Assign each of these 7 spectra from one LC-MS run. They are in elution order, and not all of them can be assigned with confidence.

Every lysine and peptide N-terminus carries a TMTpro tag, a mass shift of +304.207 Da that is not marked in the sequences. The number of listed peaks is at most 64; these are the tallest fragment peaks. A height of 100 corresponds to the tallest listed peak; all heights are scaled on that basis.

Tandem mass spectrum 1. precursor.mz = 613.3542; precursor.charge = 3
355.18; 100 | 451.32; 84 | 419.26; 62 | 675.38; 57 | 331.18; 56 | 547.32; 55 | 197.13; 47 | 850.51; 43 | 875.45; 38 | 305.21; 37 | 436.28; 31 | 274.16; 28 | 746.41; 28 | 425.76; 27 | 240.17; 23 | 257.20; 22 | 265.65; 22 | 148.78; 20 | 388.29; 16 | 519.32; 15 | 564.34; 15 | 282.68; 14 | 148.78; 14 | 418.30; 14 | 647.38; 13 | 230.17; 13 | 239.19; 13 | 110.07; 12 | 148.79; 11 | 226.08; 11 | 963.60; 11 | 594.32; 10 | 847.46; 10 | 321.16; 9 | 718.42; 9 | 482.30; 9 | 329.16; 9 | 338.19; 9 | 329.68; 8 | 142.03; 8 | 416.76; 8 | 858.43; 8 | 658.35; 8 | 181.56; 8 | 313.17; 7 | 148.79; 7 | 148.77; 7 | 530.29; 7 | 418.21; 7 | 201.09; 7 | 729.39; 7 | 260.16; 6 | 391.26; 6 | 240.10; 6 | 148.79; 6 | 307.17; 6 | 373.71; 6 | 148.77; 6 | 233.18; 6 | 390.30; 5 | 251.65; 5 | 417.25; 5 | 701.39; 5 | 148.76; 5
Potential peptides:
1. NQAAGEASAVLAK [very low, 30%]
2. NQAGAEASAVLAK [very low, 20%]
3. another sequence or form [low, 50%]
Two adjacent residues could be the other way round.
Marked peaks (first sequence):
305.21: whole tag
391.26: a1+
419.26: b1+
451.32: y1+
519.32: a2+
530.29: b2-NH3+
547.32: b2+
718.42: a5+
729.39: b5-NH3+
746.41: b5+
847.46: a6+
858.43: b6-NH3+
875.45: b6+

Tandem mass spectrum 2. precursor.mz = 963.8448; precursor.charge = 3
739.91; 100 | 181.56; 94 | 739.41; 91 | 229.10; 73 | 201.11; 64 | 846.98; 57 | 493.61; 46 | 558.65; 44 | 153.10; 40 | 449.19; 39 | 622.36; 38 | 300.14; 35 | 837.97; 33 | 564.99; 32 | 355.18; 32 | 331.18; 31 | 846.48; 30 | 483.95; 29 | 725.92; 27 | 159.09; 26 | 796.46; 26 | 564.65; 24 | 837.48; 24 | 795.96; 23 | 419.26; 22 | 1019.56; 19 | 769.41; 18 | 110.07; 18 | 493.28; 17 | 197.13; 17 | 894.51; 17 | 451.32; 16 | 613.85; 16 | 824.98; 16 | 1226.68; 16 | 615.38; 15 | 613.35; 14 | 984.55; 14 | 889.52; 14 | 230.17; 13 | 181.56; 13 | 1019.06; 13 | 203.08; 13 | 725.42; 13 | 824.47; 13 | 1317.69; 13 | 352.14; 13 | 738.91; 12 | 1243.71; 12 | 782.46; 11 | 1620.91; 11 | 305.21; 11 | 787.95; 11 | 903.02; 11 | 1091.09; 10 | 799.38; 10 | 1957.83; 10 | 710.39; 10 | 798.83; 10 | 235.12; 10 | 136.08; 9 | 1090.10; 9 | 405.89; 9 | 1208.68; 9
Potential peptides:
1. NIGSNRPLSPHITIYSWSLPMAM [fairly high, 90%]
Marked peaks:
110.07: imm H
136.08: imm Y
159.09: imm W
203.08: y2-H2O+
300.14: int(PMA)
305.21: whole tag
352.14: y3+
419.26: b1+
449.19: y4+
613.35: b9-H2O++
613.85: b9-H2O++ M+1
622.36: b9++
739.41: b11++
739.91: b11++ M+1
795.96: b12++
796.46: b12++ M+1
837.48: b13-H2O++
837.97: b13-H2O++ M+1
846.48: b13++
846.98: b13++ M+1
894.51: b14-NH3++
903.02: b14++
984.55: b15++
1019.06: b16-H2O++
1019.56: b16-NH3++
1226.68: b9-NH3+
1243.71: b9+

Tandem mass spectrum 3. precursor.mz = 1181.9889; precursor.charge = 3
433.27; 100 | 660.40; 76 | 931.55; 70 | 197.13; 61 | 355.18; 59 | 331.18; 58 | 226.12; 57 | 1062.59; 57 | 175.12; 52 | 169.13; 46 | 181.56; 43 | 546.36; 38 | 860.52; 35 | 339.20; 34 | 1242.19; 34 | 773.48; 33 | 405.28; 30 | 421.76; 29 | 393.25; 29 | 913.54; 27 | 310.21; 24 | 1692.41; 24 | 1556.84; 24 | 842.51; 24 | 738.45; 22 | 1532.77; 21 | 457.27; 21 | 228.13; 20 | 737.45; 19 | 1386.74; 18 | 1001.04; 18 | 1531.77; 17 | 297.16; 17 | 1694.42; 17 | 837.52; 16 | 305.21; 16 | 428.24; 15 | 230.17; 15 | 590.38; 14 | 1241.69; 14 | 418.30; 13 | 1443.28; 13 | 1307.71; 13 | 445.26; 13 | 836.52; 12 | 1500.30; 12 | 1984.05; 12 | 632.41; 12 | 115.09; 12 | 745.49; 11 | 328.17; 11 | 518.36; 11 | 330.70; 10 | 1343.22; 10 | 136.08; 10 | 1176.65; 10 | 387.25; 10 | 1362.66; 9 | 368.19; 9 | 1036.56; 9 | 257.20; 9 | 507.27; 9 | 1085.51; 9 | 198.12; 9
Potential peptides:
1. LLYDM(+15.99)FVNFPDQPVVWREISIITSALR picked at isotope +1 [low, 50%]
2. another sequence or form [low, 50%]
Marked peaks:
136.08: imm Y
175.12: y1+
305.21: whole tag
330.70: y6++
387.25: y7++
418.30: b1+
421.76: y8-H2O++
660.40: y6+
773.48: y7+
842.51: y8-H2O+
860.52: y8+

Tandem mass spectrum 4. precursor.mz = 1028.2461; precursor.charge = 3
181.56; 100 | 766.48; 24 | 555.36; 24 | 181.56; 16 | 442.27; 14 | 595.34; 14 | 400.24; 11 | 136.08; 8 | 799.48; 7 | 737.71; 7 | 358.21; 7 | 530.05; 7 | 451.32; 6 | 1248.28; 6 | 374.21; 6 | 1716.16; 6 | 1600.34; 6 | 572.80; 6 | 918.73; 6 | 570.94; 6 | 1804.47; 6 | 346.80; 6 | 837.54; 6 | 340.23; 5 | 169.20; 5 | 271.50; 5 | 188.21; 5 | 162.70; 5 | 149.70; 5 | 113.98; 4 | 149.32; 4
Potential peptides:
1. HLPFIYNLSSISIYSYLPAFK picked at isotope +1 [fairly high, 85%]
2. another sequence or form [very low, 15%]
Marked peaks:
136.08: imm Y
358.21: int(LPF)
374.21: int(YLP)
400.24: b4++
442.27: b1+
451.32: y1+
555.36: b2+
595.34: b7++
766.48: y4+
799.48: b4+

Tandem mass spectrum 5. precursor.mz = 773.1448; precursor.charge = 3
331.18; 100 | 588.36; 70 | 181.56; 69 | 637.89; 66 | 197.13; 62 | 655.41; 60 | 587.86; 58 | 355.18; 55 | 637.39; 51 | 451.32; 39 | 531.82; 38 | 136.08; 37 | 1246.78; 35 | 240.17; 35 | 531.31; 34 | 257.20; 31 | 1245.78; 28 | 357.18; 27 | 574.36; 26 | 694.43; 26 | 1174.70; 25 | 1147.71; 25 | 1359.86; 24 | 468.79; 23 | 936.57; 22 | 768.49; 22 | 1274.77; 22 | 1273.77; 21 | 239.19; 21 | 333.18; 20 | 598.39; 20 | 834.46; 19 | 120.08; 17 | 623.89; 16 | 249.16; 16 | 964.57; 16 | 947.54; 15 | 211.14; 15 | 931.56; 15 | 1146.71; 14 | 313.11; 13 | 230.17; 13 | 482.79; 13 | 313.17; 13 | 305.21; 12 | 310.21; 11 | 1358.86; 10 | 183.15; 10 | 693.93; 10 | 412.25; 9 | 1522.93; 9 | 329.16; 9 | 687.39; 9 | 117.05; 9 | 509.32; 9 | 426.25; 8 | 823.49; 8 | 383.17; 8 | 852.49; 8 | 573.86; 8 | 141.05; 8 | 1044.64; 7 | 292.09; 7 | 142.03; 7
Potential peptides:
1. RWGFIPLVIYLGFK [high, 99%]
Marked peaks:
120.08: imm F
136.08: imm Y
305.21: whole tag
310.21: int(PLV)
426.25: b4++
451.32: y1+
482.79: b5++
531.31: b6++
531.82: b6++ M+1
587.86: b7++
588.36: b7++ M+1
598.39: y2+
637.39: b8++
637.89: b8++ M+1
655.41: y3+
687.39: b3-NH3+
693.93: b9++
768.49: y4+
823.49: b11-NH3++
834.46: b4-NH3+
931.56: y5+
936.57: a5+
947.54: b5-NH3+
964.57: b5+
1044.64: y6+
1146.71: a7+
1174.70: b7+
1245.78: a8+
1246.78: a8+ M+1
1273.77: b8+
1274.77: b8+ M+1

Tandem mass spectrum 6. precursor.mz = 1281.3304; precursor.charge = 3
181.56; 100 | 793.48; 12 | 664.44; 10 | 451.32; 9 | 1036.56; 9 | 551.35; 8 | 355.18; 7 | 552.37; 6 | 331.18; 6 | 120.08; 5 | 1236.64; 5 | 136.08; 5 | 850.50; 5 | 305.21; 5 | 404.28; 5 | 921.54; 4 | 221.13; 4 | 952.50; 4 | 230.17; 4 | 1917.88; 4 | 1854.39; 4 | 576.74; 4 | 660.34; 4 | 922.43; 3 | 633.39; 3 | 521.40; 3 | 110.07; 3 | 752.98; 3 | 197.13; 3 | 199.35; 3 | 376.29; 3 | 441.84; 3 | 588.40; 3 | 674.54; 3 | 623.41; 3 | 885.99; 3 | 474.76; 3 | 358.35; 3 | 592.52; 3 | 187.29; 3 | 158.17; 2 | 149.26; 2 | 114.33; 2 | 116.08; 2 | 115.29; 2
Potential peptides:
1. VFIEGADAETFSEGEMVTFINWGNLNITK picked at isotope +1 [fairly high, 85%]
2. another sequence or form [very low, 15%]
Marked peaks:
120.08: imm F
305.21: whole tag
376.29: a1+
404.28: b1+
451.32: y1+
551.35: b2+
552.37: y2+
664.44: b3+
793.48: b4+
850.50: b5+
921.54: b6+
1036.56: b7+
1236.64: b9+

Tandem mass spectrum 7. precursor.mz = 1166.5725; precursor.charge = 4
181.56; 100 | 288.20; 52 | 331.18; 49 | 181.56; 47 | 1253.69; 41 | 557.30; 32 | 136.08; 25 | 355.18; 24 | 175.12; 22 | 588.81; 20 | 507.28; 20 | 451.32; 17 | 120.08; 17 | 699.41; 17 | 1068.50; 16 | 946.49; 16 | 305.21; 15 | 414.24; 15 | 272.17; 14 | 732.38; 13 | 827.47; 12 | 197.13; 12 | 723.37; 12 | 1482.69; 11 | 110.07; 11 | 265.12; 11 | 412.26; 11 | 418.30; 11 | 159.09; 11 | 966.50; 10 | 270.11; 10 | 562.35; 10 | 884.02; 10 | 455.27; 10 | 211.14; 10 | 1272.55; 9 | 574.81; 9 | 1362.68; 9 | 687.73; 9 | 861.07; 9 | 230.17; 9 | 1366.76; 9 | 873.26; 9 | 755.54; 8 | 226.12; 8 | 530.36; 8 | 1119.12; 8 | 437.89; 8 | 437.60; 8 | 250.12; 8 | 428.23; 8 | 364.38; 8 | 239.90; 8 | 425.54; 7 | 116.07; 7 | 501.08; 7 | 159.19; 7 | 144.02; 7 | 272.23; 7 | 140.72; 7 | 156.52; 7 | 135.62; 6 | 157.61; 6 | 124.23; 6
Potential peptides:
1. SIGHQWYWTYEYTDYGGLIFNSYM(+15.99)LPPLFLEPGDLR picked at isotope +1 [medium, 80%]
2. SIGHQWYWTYEYTDYGGLIFN(+0.98)SYM(+15.99)LPPLFLEPGDLR [very low, 5%]
A deamidated peptide is hard to tell from a heavier isotope of the unmodified one.
Marked peaks (first sequence):
110.07: imm H
120.08: imm F
136.08: imm Y
159.09: imm W
175.12: y1+
270.11: int(PGD)
288.20: y2+
305.21: whole tag
414.24: b5++
455.27: int(PPLF)
507.28: b6++
557.30: y5+
562.35: b3+
588.81: b7++
699.41: b4+
723.37: b9-H2O++
732.38: b9++
827.47: b5+
946.49: y8+
1253.69: y11+
1362.68: b8+
1366.76: y12+

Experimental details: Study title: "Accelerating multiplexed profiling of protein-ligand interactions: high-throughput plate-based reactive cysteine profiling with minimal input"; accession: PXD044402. This one is from Homo sapiens. The sample: strain: HEK293T; material: cell lysate; extract: DBIA-labelled cysteine peptides, streptavidin enrichment. Enzyme: trypsin. Spectra were acquired by HCD fragmentation; the instrument was Orbitrap Eclipse.